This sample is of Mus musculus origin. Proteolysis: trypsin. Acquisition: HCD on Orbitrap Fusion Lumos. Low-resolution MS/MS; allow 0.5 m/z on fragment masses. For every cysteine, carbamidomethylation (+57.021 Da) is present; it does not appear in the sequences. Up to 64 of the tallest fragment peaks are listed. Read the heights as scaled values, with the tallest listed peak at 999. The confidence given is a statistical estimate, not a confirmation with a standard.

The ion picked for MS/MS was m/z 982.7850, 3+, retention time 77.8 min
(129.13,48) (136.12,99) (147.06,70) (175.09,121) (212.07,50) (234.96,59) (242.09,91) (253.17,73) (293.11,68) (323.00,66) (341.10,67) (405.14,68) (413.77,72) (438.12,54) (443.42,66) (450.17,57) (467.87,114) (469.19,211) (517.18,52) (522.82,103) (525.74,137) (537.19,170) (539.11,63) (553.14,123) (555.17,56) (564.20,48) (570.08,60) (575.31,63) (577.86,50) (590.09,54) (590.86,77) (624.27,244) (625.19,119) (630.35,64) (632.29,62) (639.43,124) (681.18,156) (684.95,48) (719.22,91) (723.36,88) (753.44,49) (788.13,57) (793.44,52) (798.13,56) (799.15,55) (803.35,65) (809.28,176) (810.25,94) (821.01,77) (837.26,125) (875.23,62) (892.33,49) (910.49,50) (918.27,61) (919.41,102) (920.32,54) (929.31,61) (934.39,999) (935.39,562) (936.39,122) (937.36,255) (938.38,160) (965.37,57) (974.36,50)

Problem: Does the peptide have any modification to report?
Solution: The answer is no.

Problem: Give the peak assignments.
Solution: 175.09 [y(1)], 450.17 [y(3)], 537.19 [y(4)], 624.27 [y(5)], 723.36 [y(6)], 837.26 [y(7)], 934.39 [y(8)], 467.87 [y(8)^2+], 632.29 [y(12)^2+], 253.17 [b(2)], 438.12 [b(4)], 553.14 [b(5)], 681.18 [b(6)], 341.10 [b(6)^2+], 809.28 [b(7)], 405.14 [b(7)^2+], 937.36 [b(8)], 469.19 [b(8)^2+], 525.74 [b(9)^2+], 639.43 [b(11)^2+], 919.41 [b(8)-H2O], 136.12 [imm(Y)], 625.19 [y(5) iso1], 810.25 [b(7) iso1], 935.39 [y(8) iso1], 938.38 [b(8) iso1]

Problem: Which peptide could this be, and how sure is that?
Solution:
- DHANDQQQIQVYENGGSQPNVSSQFR (prob. 99%)